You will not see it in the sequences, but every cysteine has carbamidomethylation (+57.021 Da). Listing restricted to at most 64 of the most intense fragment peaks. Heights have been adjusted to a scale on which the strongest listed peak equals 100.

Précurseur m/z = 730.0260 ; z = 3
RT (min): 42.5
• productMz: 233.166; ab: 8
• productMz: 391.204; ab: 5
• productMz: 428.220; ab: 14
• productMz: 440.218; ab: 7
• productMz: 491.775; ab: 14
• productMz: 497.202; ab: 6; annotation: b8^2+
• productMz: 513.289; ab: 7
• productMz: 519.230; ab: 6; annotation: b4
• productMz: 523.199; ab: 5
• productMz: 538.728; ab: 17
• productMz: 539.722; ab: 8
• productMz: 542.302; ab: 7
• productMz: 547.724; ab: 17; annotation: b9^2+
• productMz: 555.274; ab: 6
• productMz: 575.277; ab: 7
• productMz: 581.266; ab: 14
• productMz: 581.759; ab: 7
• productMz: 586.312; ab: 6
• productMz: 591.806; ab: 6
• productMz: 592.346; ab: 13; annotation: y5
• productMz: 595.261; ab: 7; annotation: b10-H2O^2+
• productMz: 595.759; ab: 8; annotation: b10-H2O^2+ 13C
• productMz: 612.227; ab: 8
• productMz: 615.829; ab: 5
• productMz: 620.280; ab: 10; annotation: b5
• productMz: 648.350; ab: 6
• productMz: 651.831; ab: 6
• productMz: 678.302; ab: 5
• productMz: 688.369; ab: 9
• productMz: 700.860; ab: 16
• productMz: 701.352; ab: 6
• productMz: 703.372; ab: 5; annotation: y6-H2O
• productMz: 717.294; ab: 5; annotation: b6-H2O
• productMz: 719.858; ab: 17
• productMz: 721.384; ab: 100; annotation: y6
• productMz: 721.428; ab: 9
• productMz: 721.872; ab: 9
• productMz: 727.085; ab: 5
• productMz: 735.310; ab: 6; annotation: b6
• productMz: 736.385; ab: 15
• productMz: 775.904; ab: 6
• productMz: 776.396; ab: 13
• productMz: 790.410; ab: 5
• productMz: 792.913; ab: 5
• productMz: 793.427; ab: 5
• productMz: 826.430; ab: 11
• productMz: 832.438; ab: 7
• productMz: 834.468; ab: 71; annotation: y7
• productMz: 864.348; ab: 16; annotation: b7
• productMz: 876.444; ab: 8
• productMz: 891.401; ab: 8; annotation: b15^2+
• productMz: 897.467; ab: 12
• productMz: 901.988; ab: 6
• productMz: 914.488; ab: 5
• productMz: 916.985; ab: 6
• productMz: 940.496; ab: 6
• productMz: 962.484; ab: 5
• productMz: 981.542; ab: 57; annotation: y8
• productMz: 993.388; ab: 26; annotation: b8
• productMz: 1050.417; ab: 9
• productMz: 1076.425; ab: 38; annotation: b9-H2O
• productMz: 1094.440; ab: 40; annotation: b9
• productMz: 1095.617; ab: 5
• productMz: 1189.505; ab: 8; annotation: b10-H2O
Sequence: AFYHTDEETIFLENALFK (confidence 99%)
Molecular formula: C103H146N22O31 | Calculated monoisotopic mass: 2187.0524 Da | Precursor error: +1.7 ppm | Share of listed intensity explained: 55% | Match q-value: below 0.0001 | Precursor neutral mass: 2187.056 Da

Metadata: Organism(s): Flavobacterium sp. F52. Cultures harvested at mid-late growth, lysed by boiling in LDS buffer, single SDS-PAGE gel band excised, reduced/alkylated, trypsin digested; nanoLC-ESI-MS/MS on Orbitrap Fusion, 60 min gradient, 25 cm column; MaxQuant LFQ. The sample: strain: DSM2064 (UW101); material: whole cells; medium: minimal A medium with glucose. Enzyme: trypsin. The mass spectrometer was Orbitrap Fusion.